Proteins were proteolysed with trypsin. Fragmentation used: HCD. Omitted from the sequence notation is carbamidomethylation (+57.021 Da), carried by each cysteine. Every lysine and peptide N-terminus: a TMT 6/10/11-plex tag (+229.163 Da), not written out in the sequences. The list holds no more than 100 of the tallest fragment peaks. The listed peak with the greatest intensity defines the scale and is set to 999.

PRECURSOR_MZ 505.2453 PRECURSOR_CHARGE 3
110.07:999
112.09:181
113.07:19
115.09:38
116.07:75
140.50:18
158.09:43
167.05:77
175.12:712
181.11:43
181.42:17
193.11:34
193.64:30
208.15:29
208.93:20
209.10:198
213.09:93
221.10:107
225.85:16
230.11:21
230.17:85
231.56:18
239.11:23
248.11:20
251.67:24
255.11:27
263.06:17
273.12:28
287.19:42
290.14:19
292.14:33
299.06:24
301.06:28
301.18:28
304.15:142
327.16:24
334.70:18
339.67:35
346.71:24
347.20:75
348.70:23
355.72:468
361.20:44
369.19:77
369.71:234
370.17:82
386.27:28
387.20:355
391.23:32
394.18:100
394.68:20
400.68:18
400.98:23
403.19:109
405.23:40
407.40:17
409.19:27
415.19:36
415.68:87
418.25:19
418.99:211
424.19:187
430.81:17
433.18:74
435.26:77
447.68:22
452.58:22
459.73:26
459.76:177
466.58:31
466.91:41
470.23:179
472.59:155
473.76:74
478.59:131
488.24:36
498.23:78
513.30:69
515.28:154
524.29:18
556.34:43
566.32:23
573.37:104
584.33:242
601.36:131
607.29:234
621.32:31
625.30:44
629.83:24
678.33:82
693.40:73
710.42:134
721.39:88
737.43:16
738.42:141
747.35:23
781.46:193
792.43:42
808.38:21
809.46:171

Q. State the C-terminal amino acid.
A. R (arginine).

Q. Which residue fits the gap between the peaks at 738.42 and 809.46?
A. Difference 71.04, in line with alanine (A) (residue mass 71.04).

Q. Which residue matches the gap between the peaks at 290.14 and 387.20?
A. The gap equals 97.06 and corresponds to proline (P), which has a residue mass of 97.05.

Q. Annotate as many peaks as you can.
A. 110.07 [imm(H)], 175.12 [y1], 387.20 [y3], 584.33 [b4-NH3], 607.29 [y5-H3PO4], 369.71 [b5(2+)], 209.10 [int(AH)], 781.46 [a6], 112.09 [imm(R-NH3)], 470.23 [y4-H3PO4], 809.46 [b6], 472.59 [parent-H3PO4(3+)], 515.28 [b8-H3PO4(2+)], 304.15 [y5-H3PO4(2+)], 738.42 [b5], 710.42 [a5], 601.36 [b4], 573.37 [a4], 213.09 [int(PD)], 721.39 [b5-NH3], 230.17 [whole tag], 370.17 [y3-NH3], 678.33 [y6-H3PO4], 369.19 [y3-H2O], 473.76 [b7(2+)], 513.30 [b3-NH3], 361.20 [b5-NH3(2+)], 181.11 [int(AH-CO)], 158.09 [y1-NH3], 792.43 [b6-NH3], 405.23 [b6(2+)], 339.67 [y6-H3PO4(2+)], 621.32 [b10-H3PO4(2+)], 193.64 [b1(2+)], 301.18 [b4(2+)], 386.27 [b1], 273.12 [y2-NH3], 290.14 [y2]

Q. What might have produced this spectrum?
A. RGSAHAHT[Phospho]PDR
Posterior probability: 99%

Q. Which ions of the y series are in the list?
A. y1, y2 and y3.

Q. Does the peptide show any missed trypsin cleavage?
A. Uncut after R1; total 1.